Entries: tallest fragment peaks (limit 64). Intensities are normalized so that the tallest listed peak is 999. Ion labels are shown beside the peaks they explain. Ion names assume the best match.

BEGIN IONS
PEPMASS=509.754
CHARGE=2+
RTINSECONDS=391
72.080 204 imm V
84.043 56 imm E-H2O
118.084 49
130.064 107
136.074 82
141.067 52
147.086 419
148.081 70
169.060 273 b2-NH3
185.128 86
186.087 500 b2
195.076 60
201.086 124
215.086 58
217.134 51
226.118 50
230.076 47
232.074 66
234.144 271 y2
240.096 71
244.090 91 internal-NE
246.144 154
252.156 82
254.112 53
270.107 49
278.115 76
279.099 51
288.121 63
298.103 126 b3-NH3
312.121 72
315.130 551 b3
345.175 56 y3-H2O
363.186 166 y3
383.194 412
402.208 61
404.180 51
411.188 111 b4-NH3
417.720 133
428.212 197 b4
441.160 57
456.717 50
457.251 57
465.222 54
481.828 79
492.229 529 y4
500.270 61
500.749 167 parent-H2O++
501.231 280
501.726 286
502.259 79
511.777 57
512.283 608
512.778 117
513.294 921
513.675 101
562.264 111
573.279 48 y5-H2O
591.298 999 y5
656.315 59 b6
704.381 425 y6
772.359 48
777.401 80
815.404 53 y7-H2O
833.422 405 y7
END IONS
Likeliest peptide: ANEIVEESK
How sure: very strong, 99%
Modifications: none
Intensity explained: 48%
Bonds covered: 6 of 8
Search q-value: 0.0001
Taxon: Methylotuvimicrobium alcaliphilum
Neutral mass: 1017.493 Da
Order taken from the database: A1-N2, S8-K9

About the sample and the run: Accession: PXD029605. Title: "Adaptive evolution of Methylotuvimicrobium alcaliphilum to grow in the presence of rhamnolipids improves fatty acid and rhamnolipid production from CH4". Sample organism: Methylotuvimicrobium alcaliphilum 20Z. The sample: material: cells; medium: Pi medium with methane. The enzyme used for digestion was trypsin. Analysis was carried out on 6550 iFunnel Q-TOF LC/MS.